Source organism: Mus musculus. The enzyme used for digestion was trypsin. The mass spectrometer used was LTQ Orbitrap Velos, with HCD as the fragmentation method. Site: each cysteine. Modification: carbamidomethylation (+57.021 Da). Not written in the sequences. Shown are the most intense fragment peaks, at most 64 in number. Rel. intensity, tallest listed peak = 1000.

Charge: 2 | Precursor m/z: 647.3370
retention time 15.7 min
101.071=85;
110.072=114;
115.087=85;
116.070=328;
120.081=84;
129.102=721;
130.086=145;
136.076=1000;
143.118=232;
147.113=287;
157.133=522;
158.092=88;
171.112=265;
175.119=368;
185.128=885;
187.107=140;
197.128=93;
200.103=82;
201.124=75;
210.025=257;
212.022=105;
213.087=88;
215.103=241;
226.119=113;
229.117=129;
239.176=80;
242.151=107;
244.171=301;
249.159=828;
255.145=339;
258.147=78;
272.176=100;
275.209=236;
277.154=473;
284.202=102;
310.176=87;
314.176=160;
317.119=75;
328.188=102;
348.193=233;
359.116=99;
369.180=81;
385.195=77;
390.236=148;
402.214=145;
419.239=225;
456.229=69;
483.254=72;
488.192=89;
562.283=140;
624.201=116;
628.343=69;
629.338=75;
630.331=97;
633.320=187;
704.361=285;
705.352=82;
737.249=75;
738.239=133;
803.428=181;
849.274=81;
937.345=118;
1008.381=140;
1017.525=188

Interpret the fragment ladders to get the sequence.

The precursor appears at m/z 647.3370 with charge 2+; its neutral mass is 1292.659 Da.

The y series goes from the C-terminus, and its starting value is water plus a proton (19.018):
y1 147.113: +128.095 = K
y2 275.209: +128.096 = K
y3 390.236: +115.027 = D
y5 562.283: +172.047 = a gap (could be D + G, in either order)
y6 633.320: +71.037 = A
y7 704.361: +71.041 = A
y8 803.428: +99.067 = V
y10 1017.525: +214.097 = a gap (could be D + V, in either order)
From the end of the y ladder to the whole peptide (MH+): 276.14 = a gap (could be L/I + Y, in either order)

b ladder, read from the N-terminal end, beginning with a proton (1.007):
b2 277.154: +276.147 = a gap (could be L/I + Y, in either order)
b3 348.193: +71.039 = A

From b 348.193, y 803.428 and the neutral mass: 143.05 = E(+14.02)

Together the steps give [276.147 Da]AE(+14.02)VAA[172.047 Da]DKK, with each open stretch written as its mass.

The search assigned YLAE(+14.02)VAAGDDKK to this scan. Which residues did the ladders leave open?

Gap 276.147 -> YL (276.147)
Gap 172.047 -> GD (172.048)
Whole peptide: calculated 1292.661 Da, measured 1292.659.

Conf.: 0.90
Marked peaks: y1-H2O at 129.102, y1-NH3 at 130.086, Y immonium at 136.076, y1 at 147.113, internal AAG at 200.103, internal VAA at 242.151, a2 at 249.159, y2 at 275.209, b2 at 277.154, internal LAE(+14.02)-H2O at 310.176, internal LAE(+14.02) at 328.188, b3 at 348.193, y3 at 390.236, y8^2+ at 402.214, y5 at 562.283, y6 at 633.320, y7 at 704.361, y8 at 803.428, y10 at 1017.525